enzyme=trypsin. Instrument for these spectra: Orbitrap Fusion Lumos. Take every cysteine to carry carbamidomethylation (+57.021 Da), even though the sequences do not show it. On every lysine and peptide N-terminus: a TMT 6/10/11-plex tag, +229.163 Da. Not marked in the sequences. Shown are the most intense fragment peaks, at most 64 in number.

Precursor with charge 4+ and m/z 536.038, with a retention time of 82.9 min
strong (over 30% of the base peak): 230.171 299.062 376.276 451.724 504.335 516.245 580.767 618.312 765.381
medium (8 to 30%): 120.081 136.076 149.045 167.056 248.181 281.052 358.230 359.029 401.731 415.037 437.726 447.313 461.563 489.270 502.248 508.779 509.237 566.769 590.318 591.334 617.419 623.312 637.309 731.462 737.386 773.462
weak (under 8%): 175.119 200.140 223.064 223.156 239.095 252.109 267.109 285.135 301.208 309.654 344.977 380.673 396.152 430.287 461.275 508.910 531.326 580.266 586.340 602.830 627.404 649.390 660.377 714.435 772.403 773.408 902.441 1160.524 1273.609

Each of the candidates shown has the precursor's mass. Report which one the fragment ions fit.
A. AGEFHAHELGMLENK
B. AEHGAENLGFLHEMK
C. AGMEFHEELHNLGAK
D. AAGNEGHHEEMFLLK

The answer is AGMEFHEELHNLGAK, option C.

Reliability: confident, 99%
What each peak is: 120.081 -> immonium F, 230.171 -> tag ion, 252.109 -> internal HN, 267.109 -> internal HE, 285.135 -> internal FH, 301.208 -> b1, 358.230 -> b2, 376.276 -> y1, 396.152 -> internal HEE, 430.287 -> y2-NH3, 447.313 -> y2, 451.724 -> b6^2, 461.275 -> a3, 489.270 -> b3, 504.335 -> y3, 508.910 -> b11^3, 509.237 -> internal HEEL, 516.245 -> b7^2, 580.767 -> b8^2, 590.318 -> a4, 617.419 -> y4, 618.312 -> b4, 637.309 -> b9^2, 714.435 -> y5-NH3, 731.462 -> y5, 737.386 -> a5, 765.381 -> b5, 902.441 -> b6, 1160.524 -> b8, 1273.609 -> b9